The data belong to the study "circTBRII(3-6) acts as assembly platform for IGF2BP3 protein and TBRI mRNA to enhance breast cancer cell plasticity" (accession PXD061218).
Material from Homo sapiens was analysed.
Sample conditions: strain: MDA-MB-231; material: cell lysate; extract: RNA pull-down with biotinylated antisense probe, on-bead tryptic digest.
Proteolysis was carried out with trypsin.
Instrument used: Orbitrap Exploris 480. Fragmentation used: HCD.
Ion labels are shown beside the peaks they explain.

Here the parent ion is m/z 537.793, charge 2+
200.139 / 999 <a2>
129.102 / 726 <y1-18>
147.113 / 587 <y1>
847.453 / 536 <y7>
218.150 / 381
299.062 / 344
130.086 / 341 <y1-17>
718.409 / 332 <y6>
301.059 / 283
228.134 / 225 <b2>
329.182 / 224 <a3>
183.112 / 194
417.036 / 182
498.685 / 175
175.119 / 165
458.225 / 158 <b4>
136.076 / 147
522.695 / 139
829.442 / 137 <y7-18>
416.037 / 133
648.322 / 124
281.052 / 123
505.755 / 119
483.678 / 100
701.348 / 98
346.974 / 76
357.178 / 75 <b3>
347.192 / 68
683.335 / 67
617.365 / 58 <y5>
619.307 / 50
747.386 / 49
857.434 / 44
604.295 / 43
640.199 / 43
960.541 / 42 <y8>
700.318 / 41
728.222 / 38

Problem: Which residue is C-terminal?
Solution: K (lysine).

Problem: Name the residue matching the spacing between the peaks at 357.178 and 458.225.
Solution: The match is threonine (T): gap 101.047, residue mass 101.048.

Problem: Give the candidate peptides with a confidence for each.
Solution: NLETDNKIK
P(correct): 0.99

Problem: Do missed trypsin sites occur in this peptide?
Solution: 1 left uncut: after K7.

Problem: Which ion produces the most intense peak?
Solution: It is a2 at m/z 200.139: the first 2 residues (NL), charge 1+, minus CO.

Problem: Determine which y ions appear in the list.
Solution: y1, y5, y6, y7 and y8.